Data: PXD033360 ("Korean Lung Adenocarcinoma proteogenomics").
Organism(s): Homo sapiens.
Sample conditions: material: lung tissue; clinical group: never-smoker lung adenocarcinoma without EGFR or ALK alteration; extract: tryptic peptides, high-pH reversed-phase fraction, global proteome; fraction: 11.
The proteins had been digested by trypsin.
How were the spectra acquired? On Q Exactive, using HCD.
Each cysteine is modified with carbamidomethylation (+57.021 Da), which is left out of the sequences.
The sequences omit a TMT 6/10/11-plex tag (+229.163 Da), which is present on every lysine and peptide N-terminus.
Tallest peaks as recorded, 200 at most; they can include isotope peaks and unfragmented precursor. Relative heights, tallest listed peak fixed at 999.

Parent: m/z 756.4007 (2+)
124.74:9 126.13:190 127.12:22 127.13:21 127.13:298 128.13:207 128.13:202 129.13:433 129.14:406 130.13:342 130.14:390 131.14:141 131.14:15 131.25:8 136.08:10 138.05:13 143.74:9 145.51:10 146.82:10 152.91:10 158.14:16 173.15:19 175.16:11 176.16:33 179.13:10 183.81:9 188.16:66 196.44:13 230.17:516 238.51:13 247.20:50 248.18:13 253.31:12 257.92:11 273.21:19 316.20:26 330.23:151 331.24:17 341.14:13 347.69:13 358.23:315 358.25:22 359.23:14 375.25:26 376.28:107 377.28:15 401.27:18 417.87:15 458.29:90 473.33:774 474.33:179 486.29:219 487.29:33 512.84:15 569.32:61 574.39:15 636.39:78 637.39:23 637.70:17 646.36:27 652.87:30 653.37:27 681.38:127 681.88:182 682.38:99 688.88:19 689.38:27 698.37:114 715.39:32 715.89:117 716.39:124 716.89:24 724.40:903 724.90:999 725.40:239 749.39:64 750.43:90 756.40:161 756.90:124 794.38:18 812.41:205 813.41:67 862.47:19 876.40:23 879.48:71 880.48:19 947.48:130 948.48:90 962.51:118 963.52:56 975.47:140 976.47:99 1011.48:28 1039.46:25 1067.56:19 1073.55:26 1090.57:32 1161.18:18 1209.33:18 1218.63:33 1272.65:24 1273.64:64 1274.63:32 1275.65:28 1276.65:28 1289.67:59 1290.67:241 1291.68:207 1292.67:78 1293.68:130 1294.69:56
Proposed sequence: QQM[Oxidation]ENYPK
Confidence: very strong, 99%
Elemental formula: C60[13C]8H108N14[15N]2O20S | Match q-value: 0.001 | Protein's organism: Homo sapiens
What each peak is: 126.13 reporter | 127.12 reporter | 127.13 reporter | 127.13 reporter | 128.13 reporter | 128.13 reporter | 129.13 reporter | 129.14 reporter | 130.13 reporter | 130.14 reporter | 131.14 reporter | 131.14 reporter | 136.08 imm(Y) | 230.17 whole tag | 330.23 a1 | 331.24 a1 iso1 | 358.23 b1 | 359.23 b1 iso1 | 376.28 y1 | 377.28 y1 iso1 | 458.29 a2 | 473.33 y2 | 474.33 y2 iso1 | 486.29 b2 | 487.29 b2 iso1 | 569.32 b3-CH4SO | 636.39 y3 | 637.39 y3 iso1 | 698.37 b4-CH4SO | 724.40 p-CH4SO++ | 724.90 p-CH4SO++ iso1 | 725.40 p-CH4SO++ iso2 | 750.43 y4 | 756.40 p++ | 756.90 p++ iso1 | 812.41 b5-CH4SO | 813.41 b5-CH4SO iso1 | 876.40 b5 | 879.48 y5 | 880.48 y5 iso1 | 962.51 y6-CH4SO | 963.52 y6-CH4SO iso1 | 975.47 b6-CH4SO | 976.47 b6-CH4SO iso1 | 1090.57 y7-CH4SO